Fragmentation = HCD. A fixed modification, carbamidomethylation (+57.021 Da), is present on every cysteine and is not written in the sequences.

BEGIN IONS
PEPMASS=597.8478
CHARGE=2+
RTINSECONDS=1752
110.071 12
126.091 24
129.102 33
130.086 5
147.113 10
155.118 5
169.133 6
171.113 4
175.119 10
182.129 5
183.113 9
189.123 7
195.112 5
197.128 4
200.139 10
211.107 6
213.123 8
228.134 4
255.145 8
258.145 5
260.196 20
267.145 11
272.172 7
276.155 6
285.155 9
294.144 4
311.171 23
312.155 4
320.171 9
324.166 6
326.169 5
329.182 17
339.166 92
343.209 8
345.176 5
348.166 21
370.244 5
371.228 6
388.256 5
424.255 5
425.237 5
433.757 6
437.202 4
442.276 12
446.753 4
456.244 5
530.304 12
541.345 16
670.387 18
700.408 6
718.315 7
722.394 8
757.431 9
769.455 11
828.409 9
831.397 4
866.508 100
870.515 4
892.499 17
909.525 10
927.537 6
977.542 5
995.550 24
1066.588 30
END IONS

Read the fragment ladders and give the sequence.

A precursor at m/z 597.8478 with charge 2+ means a neutral mass of 1193.681 Da.

We read the y series from the C-terminus, starting from water plus a proton (19.018):
y1 175.119: +156.101 = R
y2 272.172: +97.053 = P
y3 343.209: +71.037 = A
y4 442.276: +99.067 = V
y5 541.345: +99.069 = V
y6 670.387: +129.042 = E
y7 769.455: +99.068 = V
y8 866.508: +97.053 = P
y9 995.550: +129.042 = E
y10 1066.588: +71.038 = A
End of the y ladder to MH+: 128.10 = K

Take a proton (1.007) as the start and read the b series from the N-terminus:
b2 200.139: +199.132 = a mass that would fit A + K
b3 329.182: +129.043 = E

The sequence assigned to this spectrum is KAEPVEVVAPR, and its computed mass is 1193.677 Da.

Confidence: 0.99
Matched peaks: 866.508 -> y8, 1066.588 -> y10, 995.550 -> y9, 311.171 -> b3-H2O, 670.387 -> y6, 329.182 -> b3, 541.345 -> y5, 442.276 -> y4, 769.455 -> y7, 175.119 -> y1, 200.139 -> b2, 183.113 -> b2-NH3, 255.145 -> y2-NH3, 343.209 -> y3, 272.172 -> y2, 433.757 -> y8++, 169.133 -> internal PV-CO, 977.542 -> y9-H2O, 182.129 -> b2-H2O, 326.169 -> internal EPV, 425.237 -> internal PVEV, 171.113 -> internal VA, 197.128 -> internal PV, 312.155 -> b3-NH3